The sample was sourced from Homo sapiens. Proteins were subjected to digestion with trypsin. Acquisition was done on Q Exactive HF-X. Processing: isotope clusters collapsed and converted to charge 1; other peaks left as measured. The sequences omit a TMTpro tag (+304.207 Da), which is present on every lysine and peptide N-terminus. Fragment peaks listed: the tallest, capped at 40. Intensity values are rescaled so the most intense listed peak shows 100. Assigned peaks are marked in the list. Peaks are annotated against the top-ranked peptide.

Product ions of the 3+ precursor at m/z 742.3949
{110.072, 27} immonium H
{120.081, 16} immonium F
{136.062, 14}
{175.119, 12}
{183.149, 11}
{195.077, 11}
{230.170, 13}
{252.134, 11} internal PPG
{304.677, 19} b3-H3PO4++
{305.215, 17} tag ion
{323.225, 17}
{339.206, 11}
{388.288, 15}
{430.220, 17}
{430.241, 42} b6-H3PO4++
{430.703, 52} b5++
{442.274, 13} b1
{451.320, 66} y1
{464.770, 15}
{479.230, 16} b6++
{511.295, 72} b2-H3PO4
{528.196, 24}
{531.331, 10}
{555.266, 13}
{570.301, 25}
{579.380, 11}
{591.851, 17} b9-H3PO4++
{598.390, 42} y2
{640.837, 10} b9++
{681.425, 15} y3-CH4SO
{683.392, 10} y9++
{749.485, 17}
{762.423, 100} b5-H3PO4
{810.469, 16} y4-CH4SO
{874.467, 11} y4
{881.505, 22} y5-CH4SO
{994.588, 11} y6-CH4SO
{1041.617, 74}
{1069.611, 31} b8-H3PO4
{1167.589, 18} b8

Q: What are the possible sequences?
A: {"HS[Phospho]PPGPPILAEM[Oxidation]FK": "99%"}